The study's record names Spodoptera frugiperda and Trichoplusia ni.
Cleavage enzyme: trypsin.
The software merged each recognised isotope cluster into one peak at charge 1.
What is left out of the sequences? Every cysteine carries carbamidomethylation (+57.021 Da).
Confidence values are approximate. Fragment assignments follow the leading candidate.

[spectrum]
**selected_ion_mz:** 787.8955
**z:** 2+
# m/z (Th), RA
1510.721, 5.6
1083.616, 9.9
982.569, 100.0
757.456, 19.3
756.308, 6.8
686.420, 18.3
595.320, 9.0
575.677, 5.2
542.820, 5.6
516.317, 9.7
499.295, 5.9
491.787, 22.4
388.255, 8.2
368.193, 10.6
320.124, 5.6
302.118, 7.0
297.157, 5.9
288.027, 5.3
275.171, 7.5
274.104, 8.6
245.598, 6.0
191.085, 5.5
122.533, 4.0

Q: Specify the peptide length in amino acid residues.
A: 15 residues in total.

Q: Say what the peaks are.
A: {"191.09": "a2", "274.10": "int. TGD", "275.17": "y2", "297.16": "int. PQA", "302.12": "b3-H2O", "320.12": "b3", "368.19": "int. PQAA", "388.26": "y3", "491.79": "y9^2", "516.32": "y4", "595.32": "int. PQAAVQ", "686.42": "y6", "757.46": "y7", "982.57": "y9", "1083.62": "y10"}

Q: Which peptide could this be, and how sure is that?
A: MSTGDTPQAAVQIQK
Confidence in the match: 99%

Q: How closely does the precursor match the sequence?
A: The expected m/z is 787.8958, making the error -0.4 ppm.

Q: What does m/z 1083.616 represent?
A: At m/z 1083.616: y10, corresponding to the last 10 residues (TPQAAVQIQK), charge 1+.

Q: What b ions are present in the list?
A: b3.

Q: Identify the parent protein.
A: Cell division cycle 5-like protein (LOC113500681, A0A7E5WA39, Trichoplusia ni), residues 449 to 463.